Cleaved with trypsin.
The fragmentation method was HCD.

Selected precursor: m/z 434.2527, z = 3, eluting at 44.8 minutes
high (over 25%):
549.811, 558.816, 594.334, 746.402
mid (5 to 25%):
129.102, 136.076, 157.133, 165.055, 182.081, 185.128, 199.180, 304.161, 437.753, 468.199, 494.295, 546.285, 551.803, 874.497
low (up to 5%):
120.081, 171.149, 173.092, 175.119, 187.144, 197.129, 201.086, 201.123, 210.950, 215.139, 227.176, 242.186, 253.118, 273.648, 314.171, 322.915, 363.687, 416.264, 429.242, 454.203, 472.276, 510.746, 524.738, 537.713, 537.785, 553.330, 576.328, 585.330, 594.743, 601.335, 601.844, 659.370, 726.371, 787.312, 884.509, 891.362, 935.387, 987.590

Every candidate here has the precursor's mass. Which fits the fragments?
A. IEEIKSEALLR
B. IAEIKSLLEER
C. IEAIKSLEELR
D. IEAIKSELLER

B = IAEIKSLLEER. Counting the matched b and y ions gives 2 for A, 14 for B, 12 for C and 11 for D.

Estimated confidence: 0.99
Interpreted peaks: 157.133 a2 | 173.092 AE-CO internal | 175.119 y1 | 185.128 b2 | 199.180 LL-CO internal | 201.086 AE internal | 201.123 SL internal | 227.176 LL internal | 242.186 IK internal | 273.648 y4++ | 304.161 y2 | 314.171 b3 | 429.242 y7-NH3++ | 437.753 y7++ | 494.295 y8++ | 546.285 y4 | 549.811 y9-H2O++ | 558.816 y9++ | 585.330 y10-H2O++ | 594.334 y10++ | 659.370 y5 | 746.402 y6 | 874.497 y7 | 987.590 y8